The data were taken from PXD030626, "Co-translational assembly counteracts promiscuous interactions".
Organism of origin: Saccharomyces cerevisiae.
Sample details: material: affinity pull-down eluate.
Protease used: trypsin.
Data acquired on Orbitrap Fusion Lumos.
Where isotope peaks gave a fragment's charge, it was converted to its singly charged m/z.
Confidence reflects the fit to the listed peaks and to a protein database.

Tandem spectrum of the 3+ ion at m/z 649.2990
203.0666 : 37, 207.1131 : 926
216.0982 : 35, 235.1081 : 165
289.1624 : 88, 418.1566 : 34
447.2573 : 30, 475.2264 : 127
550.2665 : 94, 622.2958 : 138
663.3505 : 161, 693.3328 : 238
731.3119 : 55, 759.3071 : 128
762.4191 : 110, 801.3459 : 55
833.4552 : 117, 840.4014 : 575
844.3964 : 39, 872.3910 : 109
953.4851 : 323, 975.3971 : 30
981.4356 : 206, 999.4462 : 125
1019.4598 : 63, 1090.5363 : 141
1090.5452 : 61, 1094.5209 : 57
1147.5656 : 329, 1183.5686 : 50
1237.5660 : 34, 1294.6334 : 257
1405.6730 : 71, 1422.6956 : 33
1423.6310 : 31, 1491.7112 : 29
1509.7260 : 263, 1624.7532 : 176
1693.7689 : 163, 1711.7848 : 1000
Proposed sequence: SFSDSQFGHIFAFGENR
ID confidence: 0.99
Monoisotopic mass: 1944.8755 Da
Precursor mass error: -0.2 ppm
Matched intensity: 76%
Bonds covered: 13 of 16
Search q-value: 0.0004
Protein match: Acetyl-CoA carboxylase (ACC1, Q00955)
Position in protein: 500-516
Peptide ends: one end was not made by the enzyme
Order not fixed by the main ion series: S1-F2, G14-E15, N16-R17
Identified fragments: {"203.07": "int SD", "207.11": "a2+", "216.10": "int SQ", "235.11": "b2+", "289.16": "y2+", "418.16": "int SDSQ", "475.23": "y4+", "622.30": "y5+", "693.33": "y6+", "840.40": "y7+", "953.49": "y8+", "975.40": "b9-H2O+", "1090.55": "y9+", "1147.57": "y10+", "1294.63": "y11+", "1405.67": "y12-NH3+", "1422.70": "y12+", "1491.71": "y13-H2O+", "1509.73": "y13+", "1624.75": "y14+", "1693.77": "y15-H2O+", "1711.78": "y15+"}